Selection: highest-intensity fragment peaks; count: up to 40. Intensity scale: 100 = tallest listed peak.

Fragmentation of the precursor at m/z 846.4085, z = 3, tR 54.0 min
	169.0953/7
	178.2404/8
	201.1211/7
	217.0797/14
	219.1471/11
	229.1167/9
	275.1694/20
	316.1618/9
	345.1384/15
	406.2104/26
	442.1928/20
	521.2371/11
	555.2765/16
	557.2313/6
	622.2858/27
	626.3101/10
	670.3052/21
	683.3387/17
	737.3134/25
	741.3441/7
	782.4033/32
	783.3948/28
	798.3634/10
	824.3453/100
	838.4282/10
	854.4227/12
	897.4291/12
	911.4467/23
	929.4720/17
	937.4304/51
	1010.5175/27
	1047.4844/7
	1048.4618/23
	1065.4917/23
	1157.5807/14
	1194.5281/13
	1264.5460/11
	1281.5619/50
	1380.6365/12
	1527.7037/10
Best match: IDPASGEIAGVFVSEQLSDTDMGAK [secure, 99%]
Molecular formula: C108H173N27O41S
Calculated mass: 2536.2003 Da
Precursor mass error: +1.3 ppm
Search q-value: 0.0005
Source protein: Uncharacterized protein (I4F81_007518, A0ACC3C4B0)
Observed mass: 2536.204 Da
Order not shown by the fragments: I1-D2, P3-E7, G23-K25
Ion assignments:
275.1694,y(3)
406.2104,y(4)
521.2371,y(5)
622.2858,y(6)
737.3134,y(7)
824.3453,y(8)
937.4304,y(9)
1065.4917,y(10)
1194.5281,y(11)
1281.5619,y(12)
1380.6365,y(13)
1527.7037,y(14)
229.1167,b(2)
670.3052,b(7)
783.3948,b(8)
854.4227,b(9)
911.4467,b(10)
1010.5175,b(11)
1157.5807,b(12)
1047.4844,y(10)-H2O
1048.4618,y(10)-NH3
1264.5460,y(12)-NH3
201.1211,a(2)
169.0953,internal PA
217.0797,internal SE
345.1384,internal SEQ
442.1928,internal PASGE
555.2765,internal PASGEI

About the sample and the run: Species sampled: Pyropia haitanensis. The study asks how the intertidal red alga Neoporphyra haitanensis responds at the protein level to desiccation and rehydration cycling. Thalli were air-dried to set relative water contents and then rehydrated. These runs compare fully hydrated thalli with thalli dried to 5% relative water content, using label-free proteomics. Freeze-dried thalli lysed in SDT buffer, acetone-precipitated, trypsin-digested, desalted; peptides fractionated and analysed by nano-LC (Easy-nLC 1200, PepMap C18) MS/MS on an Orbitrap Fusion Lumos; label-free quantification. Sample details: material: thalli; treatment: desiccation to 5% relative water content. Protease: trypsin. Acquisition details: instrument Orbitrap Fusion Lumos, fragmentation HCD.